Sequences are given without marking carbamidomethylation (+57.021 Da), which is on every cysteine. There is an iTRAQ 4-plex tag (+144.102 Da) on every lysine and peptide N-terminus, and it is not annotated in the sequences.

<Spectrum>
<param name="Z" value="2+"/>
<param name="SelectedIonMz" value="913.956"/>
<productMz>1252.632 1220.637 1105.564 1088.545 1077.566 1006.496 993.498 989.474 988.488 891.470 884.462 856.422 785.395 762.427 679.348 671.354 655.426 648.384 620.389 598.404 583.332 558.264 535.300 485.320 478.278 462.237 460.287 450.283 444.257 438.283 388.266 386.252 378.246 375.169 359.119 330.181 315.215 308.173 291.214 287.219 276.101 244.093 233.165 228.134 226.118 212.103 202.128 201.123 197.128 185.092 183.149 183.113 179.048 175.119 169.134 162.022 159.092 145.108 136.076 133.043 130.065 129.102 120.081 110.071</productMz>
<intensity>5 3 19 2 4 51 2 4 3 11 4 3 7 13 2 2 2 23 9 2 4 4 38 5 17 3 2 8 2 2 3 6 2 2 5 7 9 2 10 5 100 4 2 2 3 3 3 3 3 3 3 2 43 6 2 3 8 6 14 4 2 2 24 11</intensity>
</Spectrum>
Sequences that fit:
* GLYGINEDVFLSVPC (99%)
Formula: C80[13C]3H127N18[15N]O25S | Explained intensity: 78% | Taxon: Mus musculus | Residues the ladder does not order: L11-S12
Explained peaks:
276.101	y2
1006.496	b8
179.048	y1
535.300	b4
120.081	F immonium
648.384	b5
1105.564	b9
478.278	b3
136.076	Y immonium
762.427	b6
891.470	b7
620.389	a5
315.215	b2
450.283	a3
145.108	tag ion
1252.632	b10
359.119	NED internal
287.219	a2
133.043	C(cam) immonium
989.474	b8-NH3
244.093	NE internal
1077.566	a9
202.128	b1
201.123	LS internal
988.488	b8-H2O
197.128	VP internal
1088.545	b9-NH3
169.134	VP-CO internal
375.169	y3
228.134	IN internal
183.113	LS-H2O internal

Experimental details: Sample origin: Mus musculus. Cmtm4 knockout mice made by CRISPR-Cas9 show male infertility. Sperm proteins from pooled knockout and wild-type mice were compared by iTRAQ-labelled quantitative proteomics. Recorded for this sample: material: sperm; itraq mix: Cmtm4 knockout and wild type. enzyme=trypsin. Instrument used: Q Exactive.